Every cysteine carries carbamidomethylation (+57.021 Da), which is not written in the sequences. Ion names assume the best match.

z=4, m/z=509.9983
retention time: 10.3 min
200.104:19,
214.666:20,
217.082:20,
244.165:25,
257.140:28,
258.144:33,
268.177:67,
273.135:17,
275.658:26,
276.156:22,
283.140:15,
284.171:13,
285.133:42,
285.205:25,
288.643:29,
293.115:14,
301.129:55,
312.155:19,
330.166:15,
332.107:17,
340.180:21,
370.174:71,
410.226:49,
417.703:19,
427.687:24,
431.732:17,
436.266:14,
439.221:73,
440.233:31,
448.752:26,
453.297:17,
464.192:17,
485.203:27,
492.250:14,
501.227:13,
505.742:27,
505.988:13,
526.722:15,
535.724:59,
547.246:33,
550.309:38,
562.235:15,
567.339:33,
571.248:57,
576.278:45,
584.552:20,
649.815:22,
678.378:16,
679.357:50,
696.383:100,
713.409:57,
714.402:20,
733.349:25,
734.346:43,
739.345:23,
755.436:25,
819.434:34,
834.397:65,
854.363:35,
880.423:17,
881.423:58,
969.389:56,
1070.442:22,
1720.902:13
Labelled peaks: 276.16: y2+ +EK, 439.22: y3+ +Y, 576.28: y4+ +H, 288.64: y4++, 739.35: y5+ +Y, 370.17: y5++, 854.36: y6+ +D, 427.69: y6++, 969.39: y7+ +D, 485.20: y7++, 1070.44: y8+ +T, 535.72: y8++, 571.25: y9++ +A, 285.21: b2+ +KR, 453.30: b4+ +PA, 567.34: b5+ +N, 284.17: b5++, 696.38: b6+ +E, 448.75: b7++ +K[Lactyl], 649.82: b11++, 881.42: b14++ +YHY, 258.14: y2-H2O+, 526.72: y8-H2O++, 562.24: y9-H2O++, 268.18: b2-NH3+, 436.27: b4-NH3+, 550.31: b5-NH3+, 275.66: b5-NH3++, 678.38: b6-H2O+, 679.36: b6-NH3+, 340.18: b6-NH3++, 440.23: b7-NH3++, 505.74: prec-NH3++++, 217.08: TD internal, 273.14: YH-CO internal, 283.14: PAN internal, 293.12: YE internal, 301.13: YH internal, 312.16: EK[Lactyl]-H2O internal, 330.17: EK[Lactyl] internal, 332.11: TDD internal, 464.19: YHY internal
Sequences that fit:
- KRPANEK[Lactyl]ATDDYHYEK	90%
Modifications: lactylation on K7 | Chemical formula: C88H133N25O31 | Calculated monoisotopic mass: 2035.9599 Da | Error: +2.0 ppm | Matched intensity: 69% | Backbone bonds with an ion: 12 of 15 | Organism: Homo sapiens | Neutral mass: 2035.964 Da | Order not fixed by the main ion series: K1-R2, P3-A4, E15-K16

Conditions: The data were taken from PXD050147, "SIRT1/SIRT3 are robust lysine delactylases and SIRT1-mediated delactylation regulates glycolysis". Taxon: Homo sapiens. Recorded for this sample: strain: HepG2; material: cells; health: hepatoblastoma; genotype: SIRT1 knockout; extract: lysine lactylation peptide enrichment (pan anti-Kla). The proteins had been digested by trypsin. Peptides were fragmented with HCD and the spectra were recorded on Q Exactive HF.